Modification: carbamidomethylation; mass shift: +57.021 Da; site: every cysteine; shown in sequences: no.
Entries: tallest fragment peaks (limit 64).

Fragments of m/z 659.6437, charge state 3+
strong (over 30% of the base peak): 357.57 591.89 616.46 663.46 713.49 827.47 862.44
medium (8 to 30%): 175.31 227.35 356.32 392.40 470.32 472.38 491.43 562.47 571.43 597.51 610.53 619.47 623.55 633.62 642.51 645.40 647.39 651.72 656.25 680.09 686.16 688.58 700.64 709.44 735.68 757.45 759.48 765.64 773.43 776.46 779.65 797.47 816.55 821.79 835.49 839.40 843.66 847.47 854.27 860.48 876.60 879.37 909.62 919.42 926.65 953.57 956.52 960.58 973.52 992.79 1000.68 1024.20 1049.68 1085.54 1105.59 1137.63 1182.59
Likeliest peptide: MASSIFGTPEENPPSWAR
P(correct): 0.90
Calculated monoisotopic mass: 1975.9098 Da; Species: Pogona vitticeps; Precursor neutral mass: 1975.909 Da
Peak labels:
y1	175.31
y6(2+)	357.57
y10(2+)	591.89
y5	616.46
y11(2+)	642.51
y6	713.49
b15(2+)	773.43
y7	827.47
y8	956.52
y9	1085.54
y10	1182.59

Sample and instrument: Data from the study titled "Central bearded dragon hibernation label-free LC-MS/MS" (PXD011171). In terms of species, the sample is from Pogona vitticeps. The study profiles transcriptome and proteome changes across the hibernation season in a reptile, the central bearded dragon. Brain, heart and skeletal muscle were taken from three male animals per time point; proteomics compared late hibernation with 2 months post-arousal using label-free quantification. Digested with trypsin. Which instrument? Orbitrap Fusion Lumos. Expect fragment mass errors of up to 0.5 m/z.